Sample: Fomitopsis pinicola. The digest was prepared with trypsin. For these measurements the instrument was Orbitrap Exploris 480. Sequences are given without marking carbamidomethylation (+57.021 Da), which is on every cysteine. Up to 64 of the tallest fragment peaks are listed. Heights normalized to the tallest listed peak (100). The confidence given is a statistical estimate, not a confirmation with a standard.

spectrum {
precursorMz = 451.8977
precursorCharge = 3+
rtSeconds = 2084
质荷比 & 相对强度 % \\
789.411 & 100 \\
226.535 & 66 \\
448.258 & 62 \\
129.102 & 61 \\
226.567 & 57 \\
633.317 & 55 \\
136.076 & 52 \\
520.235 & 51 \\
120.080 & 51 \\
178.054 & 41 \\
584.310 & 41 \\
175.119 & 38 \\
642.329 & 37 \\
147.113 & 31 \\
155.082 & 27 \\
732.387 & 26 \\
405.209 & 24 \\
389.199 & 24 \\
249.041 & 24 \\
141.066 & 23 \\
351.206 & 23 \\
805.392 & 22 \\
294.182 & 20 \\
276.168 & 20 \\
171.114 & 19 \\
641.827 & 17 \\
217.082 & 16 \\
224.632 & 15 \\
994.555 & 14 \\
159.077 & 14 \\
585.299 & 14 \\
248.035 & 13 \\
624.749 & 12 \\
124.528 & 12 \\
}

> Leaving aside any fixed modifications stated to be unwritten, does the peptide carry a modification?
Negative.

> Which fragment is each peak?
| m/z | ion |
|---|---|
| 120.080 | immonium F |
| 129.102 | y1-H2O |
| 136.076 | immonium Y |
| 147.113 | y1 |
| 155.082 | PG internal |
| 159.077 | a2 |
| 224.632 | y4++ |
| 294.182 | y2 |
| 351.206 | y3 |
| 448.258 | y4 |
| 584.310 | y10++ |
| 585.299 | b5 |
| 633.317 | y11-NH3++ |
| 641.827 | y11++ |
| 642.329 | b6 |
| 805.392 | b7 |

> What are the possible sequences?
ADLREGYTPGFK
Reliability: 99%
Likely interfering peptide: IGVLDETR (2+, m/z 451.75): b2 171.114, y1 175.119, y2 276.168, y3 405.209, y4 520.235, y6 732.387, y7 789.411